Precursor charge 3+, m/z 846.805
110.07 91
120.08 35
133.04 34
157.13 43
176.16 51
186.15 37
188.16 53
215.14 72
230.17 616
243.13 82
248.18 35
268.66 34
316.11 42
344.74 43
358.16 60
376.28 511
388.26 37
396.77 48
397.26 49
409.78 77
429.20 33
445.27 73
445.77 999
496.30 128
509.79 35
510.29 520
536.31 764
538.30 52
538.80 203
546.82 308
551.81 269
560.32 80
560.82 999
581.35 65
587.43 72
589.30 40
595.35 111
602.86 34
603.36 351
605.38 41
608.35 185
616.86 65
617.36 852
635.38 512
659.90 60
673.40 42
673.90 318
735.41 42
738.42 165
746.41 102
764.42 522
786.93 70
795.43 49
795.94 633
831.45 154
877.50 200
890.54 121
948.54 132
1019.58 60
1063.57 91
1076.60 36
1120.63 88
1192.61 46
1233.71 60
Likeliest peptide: (tmt)-K(tmt)TSDETLLEDAIEVC(cam)K(tmt)
Confidence: 0.99
PTMs: a TMT 6/10/11-plex tag on the N-terminus, a TMT 6/10/11-plex tag on K1, carbamidomethylation on C15 and a TMT 6/10/11-plex tag on K16 | Monoisotopic mass: 2537.3867 Da | Cleavages seen: 15 of 15 | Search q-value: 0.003 | From protein: Ubiquitin carboxyl-terminal hydrolase isozyme L3 (Uchl3, Q9JKB1) | Protein positions: 195-210 | Neutral mass: 2537.393 Da | Cleavage: one end was not made by the enzyme | Order not fixed by the main ion series: none
Fragment annotation:
mz,ion
376.28,y1
536.31,y2
268.66,y2(2+)
635.38,y3
764.42,y4
877.50,y5
948.54,y6
1063.57,y7
1192.61,y8
587.43,b1
344.74,b2(2+)
388.26,b3(2+)
890.54,b4
445.77,b4(2+)
1019.58,b5
510.29,b5(2+)
1120.63,b6
560.82,b6(2+)
1233.71,b7
617.36,b7(2+)
673.90,b8(2+)
738.42,b9(2+)
795.94,b10(2+)
831.45,b11(2+)
746.41,y4-H2O
551.81,b6-H2O(2+)
608.35,b7-H2O(2+)
786.93,b10-H2O(2+)
215.14,int(TL)
243.13,int(LE)
316.11,int(EDA)
358.16,int(LED)
429.20,int(LEDA)
133.04,Imm-C(cam)
230.17,whole tag

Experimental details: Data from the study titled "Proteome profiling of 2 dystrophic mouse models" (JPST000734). Sample from Mus musculus. The sample: strain: C57BL/6 background; material: tibialis anterior muscle; health: mixed: healthy and Duchenne muscular dystrophy models; time: 80 weeks of age; multiplexed genotypes: wild type, mdx, mdx52 (3 mice each); fraction: IEF fraction 31. Digestion of the proteins employed trypsin. Acquisition: HCD on Q Exactive.